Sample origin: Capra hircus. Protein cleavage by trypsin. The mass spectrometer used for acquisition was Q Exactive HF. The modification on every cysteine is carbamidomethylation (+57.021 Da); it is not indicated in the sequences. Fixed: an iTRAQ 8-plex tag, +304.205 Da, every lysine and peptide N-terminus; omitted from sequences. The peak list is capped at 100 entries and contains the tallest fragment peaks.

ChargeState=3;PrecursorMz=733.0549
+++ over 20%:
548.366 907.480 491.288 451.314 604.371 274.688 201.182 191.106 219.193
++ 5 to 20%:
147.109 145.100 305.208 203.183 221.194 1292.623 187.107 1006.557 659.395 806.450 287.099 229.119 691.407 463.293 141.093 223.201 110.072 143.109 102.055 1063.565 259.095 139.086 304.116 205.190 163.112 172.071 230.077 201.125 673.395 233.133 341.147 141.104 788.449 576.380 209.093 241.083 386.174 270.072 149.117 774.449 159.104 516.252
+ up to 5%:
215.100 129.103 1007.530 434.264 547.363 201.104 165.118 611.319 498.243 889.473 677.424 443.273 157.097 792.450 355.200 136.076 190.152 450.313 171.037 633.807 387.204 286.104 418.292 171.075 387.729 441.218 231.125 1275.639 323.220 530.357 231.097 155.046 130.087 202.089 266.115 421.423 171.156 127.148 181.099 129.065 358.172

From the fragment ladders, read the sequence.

The precursor has m/z 733.0549 and charge 3+, which gives a neutral mass of 2196.143 Da.

Take water plus a proton (19.018) as the start and read the y series from the C-terminus:
y1 451.314: +432.296 = K(+304.21)
y2 548.366: +97.052 = P
y4 806.450: +258.084 = tentatively E + E
How far from the last y ion to MH+? 1390.70 = an open gap

Series: b; read from: N-terminus; start: a proton (1.007):
b1 491.288: +490.281 = W with the terminal +304.21
b2 604.371: +113.083 = L/I
b3 691.407: +87.036 = S
b4 792.450: +101.043 = T
b5 907.480: +115.030 = D
b? 1063.565: +156.085 = a gap that may be R, or G + V (this step gives no order)
b? 1292.623: +229.058 = a gap that may be D + N (this step gives no order)

Given the precursor mass, the b ion at 1292.623 and the y ion at 806.450 break bonds that are 99.08 apart: V

From these steps alone: WLSTD[156.085][229.058]V[258.084]PK. Any L could be I.

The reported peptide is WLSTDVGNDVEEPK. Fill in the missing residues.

Gap 156.085 -> VG (156.090)
Gap 229.058 -> ND (229.070)
Gap 258.084 -> EE (258.085)
The whole peptide comes to 2196.152 Da, against 2196.143 measured.

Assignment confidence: 0.99
Ions assigned: 548.37 is y2, 907.48 is b5, 491.29 is b1, 451.31 is y1, 604.37 is b2, 274.69 is y2^2, 305.21 is cleaved tag, 1292.62 is b9, 187.11 is internal-DV-CO, 659.40 is y3-H2O, 806.45 is y4, 287.10 is internal-GND, 229.12 is internal-VE, 691.41 is b3, 463.29 is a1, 102.06 is imm E, 1063.57 is b7, 172.07 is internal-GN, 230.08 is internal-ND, 673.40 is b3-H2O, 576.38 is a2, 215.10 is internal-DV, 129.10 is internal-VG-CO, 889.47 is b5-H2O, 157.10 is internal-VG, 792.45 is b4, 530.36 is y2-H2O